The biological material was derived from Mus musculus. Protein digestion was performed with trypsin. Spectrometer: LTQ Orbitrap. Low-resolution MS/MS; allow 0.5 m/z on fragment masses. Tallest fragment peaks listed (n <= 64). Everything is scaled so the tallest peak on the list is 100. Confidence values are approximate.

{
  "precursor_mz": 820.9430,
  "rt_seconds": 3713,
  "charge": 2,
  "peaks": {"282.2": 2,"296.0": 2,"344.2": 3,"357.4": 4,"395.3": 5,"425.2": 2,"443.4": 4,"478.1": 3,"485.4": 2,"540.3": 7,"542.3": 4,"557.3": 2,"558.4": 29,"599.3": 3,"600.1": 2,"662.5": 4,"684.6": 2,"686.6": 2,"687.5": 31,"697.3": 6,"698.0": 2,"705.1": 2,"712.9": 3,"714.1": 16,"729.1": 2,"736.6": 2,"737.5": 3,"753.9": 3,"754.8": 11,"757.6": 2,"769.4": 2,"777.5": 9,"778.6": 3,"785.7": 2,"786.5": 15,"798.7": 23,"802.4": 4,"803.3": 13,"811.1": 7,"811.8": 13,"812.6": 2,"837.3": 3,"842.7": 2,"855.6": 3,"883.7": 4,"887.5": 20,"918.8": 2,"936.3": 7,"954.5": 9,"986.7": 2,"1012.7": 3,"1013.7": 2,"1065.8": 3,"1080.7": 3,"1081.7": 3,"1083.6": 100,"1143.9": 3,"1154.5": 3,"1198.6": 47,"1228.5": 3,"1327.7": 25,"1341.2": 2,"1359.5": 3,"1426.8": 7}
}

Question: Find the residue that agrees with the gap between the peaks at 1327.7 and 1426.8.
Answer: Between the peaks lies a gap of 99.1, matching valine (V), for which the residue mass is 99.1.

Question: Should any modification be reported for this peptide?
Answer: Modified: yes (a heavy SILAC label on R14).

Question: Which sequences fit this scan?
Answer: LTVEDPVTVEYITR(+6)
Confidence in the match: very strong
Runners-up: none in contention

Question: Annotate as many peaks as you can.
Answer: {"282.2": "y2", "395.3": "y3", "425.2": "b4-H2O", "443.4": "b4", "540.3": "b5-H2O", "542.3": "y9²⁺", "558.4": "y4 or b5", "687.5": "y5", "714.1": "y12²⁺", "769.4": "y6-NH3", "786.5": "y6", "811.8": "p-H2O²⁺", "855.6": "b8", "887.5": "y7", "954.5": "b9", "986.7": "y8", "1083.6": "y9 or b10", "1198.6": "y10", "1327.7": "y11", "1426.8": "y12"}

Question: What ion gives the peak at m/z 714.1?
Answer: m/z 714.1, ion y12²⁺, the last 12 residues (VEDPVTVEYITR), charge 2+.